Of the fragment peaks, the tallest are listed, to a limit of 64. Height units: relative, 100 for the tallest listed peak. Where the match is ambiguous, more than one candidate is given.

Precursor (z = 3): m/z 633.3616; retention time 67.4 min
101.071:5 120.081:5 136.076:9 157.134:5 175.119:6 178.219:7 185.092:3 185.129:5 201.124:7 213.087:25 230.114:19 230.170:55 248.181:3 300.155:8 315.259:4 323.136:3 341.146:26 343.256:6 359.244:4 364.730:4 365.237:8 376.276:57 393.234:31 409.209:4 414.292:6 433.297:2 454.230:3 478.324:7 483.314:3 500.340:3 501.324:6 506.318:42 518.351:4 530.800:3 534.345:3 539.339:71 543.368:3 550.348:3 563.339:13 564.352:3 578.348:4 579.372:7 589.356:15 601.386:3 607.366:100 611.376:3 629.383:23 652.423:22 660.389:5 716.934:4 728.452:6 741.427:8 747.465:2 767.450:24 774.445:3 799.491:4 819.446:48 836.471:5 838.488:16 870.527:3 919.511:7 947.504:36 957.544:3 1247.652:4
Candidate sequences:
1. (tmt)-YITPDQLADLYK(tmt) (secure, 99%)
Elemental formula: C83[13C]8H142N16[15N]2O25 | Precursor mass error: +1.4 ppm | Share of listed intensity explained: 76% | From protein: Alpha-enolase (Eno1, P17182) | Protein positions: 270-281 | Order not shown by the fragments: P4-D5
Assigned peaks:
* 607.366 = b3
* 539.339 = y2
* 376.276 = y1
* 230.170 = tag ion
* 819.446 = b5
* 506.318 = b2
* 947.504 = b6
* 393.234 = b1
* 341.146 = int. PDQ
* 213.087 = int. PD
* 767.450 = y4
* 652.423 = y3
* 838.488 = y5
* 589.356 = b3-H2O
* 136.076 = imm Y
* 365.237 = a1
* 300.155 = int. LAD
* 919.511 = a6
* 579.372 = a3
* 478.324 = a2
* 185.129 = int. LA
* 101.071 = imm Q
* 157.134 = int. LA-CO
* 185.092 = int. PD-CO
* 454.230 = int. PDQL

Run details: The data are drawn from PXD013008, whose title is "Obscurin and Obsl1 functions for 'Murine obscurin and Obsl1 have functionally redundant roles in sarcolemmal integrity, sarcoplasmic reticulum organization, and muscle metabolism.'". Derived from Mus musculus. Digestion of the proteins employed trypsin. Instrument and fragmentation method: LTQ Orbitrap Elite, HCD.